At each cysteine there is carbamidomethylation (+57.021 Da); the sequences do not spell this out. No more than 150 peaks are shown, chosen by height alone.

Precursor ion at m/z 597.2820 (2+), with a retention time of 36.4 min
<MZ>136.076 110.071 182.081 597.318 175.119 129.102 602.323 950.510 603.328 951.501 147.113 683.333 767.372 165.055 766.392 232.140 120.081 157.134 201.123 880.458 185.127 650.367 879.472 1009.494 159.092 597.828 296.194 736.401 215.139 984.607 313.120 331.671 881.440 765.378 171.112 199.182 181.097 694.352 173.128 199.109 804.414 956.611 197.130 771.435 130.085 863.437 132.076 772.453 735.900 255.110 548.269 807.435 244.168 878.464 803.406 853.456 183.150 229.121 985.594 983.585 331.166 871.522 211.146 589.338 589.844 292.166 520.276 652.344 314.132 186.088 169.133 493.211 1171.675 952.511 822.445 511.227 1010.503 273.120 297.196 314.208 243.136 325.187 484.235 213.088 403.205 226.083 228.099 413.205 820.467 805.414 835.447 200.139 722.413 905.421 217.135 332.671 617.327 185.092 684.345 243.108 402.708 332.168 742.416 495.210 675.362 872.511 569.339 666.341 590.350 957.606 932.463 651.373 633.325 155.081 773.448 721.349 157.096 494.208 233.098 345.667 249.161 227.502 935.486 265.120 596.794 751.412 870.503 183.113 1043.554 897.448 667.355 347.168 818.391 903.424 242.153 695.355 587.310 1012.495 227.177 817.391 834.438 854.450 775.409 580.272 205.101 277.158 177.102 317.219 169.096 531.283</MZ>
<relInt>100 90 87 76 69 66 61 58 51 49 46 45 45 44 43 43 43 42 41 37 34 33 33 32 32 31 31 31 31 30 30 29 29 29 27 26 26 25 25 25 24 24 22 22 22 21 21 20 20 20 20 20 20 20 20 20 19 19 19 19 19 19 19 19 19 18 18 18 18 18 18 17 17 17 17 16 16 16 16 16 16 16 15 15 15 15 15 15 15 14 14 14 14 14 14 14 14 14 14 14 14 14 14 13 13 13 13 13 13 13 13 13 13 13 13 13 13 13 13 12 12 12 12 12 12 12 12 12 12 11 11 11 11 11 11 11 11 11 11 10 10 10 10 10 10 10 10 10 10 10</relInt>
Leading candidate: YKVEYPTMY (70%)
What each peak is: [(136.08, "imm. Y"), (182.08, "y1"), (292.17, "b2"), (313.12, "y2"), (493.21, "y4-18"), (511.23, "y4"), (520.28, "b4"), (683.33, "b5"), (863.44, "b7-18"), (881.44, "b7"), (1012.50, "b8")]

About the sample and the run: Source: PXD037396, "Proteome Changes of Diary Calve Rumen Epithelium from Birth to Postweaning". Sample organism: Bos taurus. Proteins were digested with trypsin. Instrument: Q Exactive HF, HCD.